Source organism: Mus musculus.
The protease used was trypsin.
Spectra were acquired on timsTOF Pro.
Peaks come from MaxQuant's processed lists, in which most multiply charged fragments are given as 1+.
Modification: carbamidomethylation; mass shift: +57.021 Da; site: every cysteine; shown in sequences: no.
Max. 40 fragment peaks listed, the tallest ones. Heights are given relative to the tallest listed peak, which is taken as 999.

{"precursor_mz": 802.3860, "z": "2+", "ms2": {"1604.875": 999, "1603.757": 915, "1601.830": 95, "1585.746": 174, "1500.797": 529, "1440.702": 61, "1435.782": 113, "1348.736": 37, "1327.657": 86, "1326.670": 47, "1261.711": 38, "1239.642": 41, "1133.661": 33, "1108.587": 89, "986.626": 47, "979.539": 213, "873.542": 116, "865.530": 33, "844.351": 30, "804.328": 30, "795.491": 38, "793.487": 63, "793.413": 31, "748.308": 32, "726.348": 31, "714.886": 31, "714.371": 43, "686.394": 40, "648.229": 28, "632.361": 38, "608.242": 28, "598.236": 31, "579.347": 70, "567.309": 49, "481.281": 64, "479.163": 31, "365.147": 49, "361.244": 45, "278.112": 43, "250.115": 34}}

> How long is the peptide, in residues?
Its length is 13 residues.

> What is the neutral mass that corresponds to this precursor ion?
Neutral mass: 1602.757 Da; formula: (m/z − 1.00728) × 2.

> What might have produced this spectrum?
YNSMEDAK[hydroxyisobutyryl]VYVAK
Estimated probability: 85%
Other possibilities: n/a

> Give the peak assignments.
y5 at 579.347, y6 at 793.487, y8 at 979.539, y9 at 1108.587, y10 at 1239.642, y11 at 1326.670, y12 at 1440.702, b2 at 278.112, b3 at 365.147, b4-NH3 at 479.163, a2 at 250.115, precursor at 1603.757

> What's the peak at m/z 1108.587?
m/z 1108.587 corresponds to y9, i.e. the last 9 residues (EDAKVYVAK), charge 1+.

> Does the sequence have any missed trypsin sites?
Missed sites: 0.

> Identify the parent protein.
Thioredoxin domain-containing protein 5 (Txndc5, Q91W90), residues 92 to 104.

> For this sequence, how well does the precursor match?
Calculated m/z 802.3873 implies an error of -1.6 ppm.